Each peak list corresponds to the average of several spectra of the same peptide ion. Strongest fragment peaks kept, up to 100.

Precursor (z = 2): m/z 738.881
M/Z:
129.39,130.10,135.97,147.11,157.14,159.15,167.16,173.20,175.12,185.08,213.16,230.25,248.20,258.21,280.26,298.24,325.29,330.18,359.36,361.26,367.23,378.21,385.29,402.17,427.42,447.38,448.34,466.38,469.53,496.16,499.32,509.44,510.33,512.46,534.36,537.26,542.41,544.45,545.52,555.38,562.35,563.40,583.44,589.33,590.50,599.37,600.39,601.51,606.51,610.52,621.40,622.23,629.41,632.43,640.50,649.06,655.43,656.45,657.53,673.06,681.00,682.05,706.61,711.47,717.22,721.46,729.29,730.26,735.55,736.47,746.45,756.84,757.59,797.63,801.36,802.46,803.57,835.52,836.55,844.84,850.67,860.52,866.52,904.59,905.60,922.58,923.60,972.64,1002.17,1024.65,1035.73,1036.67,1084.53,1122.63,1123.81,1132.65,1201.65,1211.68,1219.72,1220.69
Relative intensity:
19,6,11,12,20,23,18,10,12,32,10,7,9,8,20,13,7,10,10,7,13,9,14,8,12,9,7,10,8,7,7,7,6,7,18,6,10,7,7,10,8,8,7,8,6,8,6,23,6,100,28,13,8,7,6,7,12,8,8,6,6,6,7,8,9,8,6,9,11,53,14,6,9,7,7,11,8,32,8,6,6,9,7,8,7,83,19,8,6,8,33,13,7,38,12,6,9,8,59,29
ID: TGVPSLSVDSSAQTK
ID confidence: secure
Modifications: none
Calculated mass: 1475.7468 Da
Matched intensity: 48%
Bonds covered: 12 of 14
Stretches of unproven order: T1-G2, A12-Q13
Identified fragments: y1-NH3 at 130.10, y1 at 147.11, b2 at 159.15, y2 at 248.20, b3 at 258.21, y4 at 447.38, y5 at 534.36, b6 at 555.38, y12(2+) at 610.52, y6 at 621.40, y6 M+1 at 622.23, precursor-H2O(2+) at 730.26, y7 at 736.47, y8 at 835.52, y8 M+1 at 836.55, y9 at 922.58, y9 M+1 at 923.60, y10 at 1035.73, y10 M+1 at 1036.67, y11 at 1122.63, y11 M+1 at 1123.81, y12-H2O or a13 at 1201.65, b13-H2O at 1211.68, y12 at 1219.72, y12 M+1 at 1220.69

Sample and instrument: This one is from Zea mays. The technique used to fragment the peptides was HCD. Low-resolution MS/MS; allow 0.5 m/z on fragment masses.